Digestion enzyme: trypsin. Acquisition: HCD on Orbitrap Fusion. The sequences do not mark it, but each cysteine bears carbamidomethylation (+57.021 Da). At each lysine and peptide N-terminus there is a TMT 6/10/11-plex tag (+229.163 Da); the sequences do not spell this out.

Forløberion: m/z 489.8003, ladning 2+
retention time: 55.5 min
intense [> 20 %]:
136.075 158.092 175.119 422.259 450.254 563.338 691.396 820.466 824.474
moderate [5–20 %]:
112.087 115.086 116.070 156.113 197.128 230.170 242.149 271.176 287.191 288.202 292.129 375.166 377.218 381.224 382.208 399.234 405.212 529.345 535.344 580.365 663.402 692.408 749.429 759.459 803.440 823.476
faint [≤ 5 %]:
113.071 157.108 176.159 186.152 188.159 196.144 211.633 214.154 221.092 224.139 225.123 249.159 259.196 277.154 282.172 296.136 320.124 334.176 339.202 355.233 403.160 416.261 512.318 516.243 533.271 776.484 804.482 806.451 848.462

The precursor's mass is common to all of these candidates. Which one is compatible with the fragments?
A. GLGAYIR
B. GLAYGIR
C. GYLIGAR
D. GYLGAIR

GYLGAIR, option D.

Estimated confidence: 95%
Peak assignments:
112.087,immonium R-NH3
136.075,immonium Y
157.108,y1-H2O
158.092,y1-NH3
175.119,y1
230.170,intact tag
242.149,LGA internal
249.159,YL-CO internal
259.196,a1
271.176,y2-NH3
277.154,YL internal
287.191,b1
288.202,y2
334.176,YLG internal
355.233,LGAI internal
399.234,y4-NH3
405.212,YLGA internal
416.261,y4
422.259,a2
450.254,b2
512.318,y5-NH3
529.345,y5
535.344,a3
563.338,b3
663.402,a5
691.396,b5
692.408,y6
776.484,a6
804.482,b6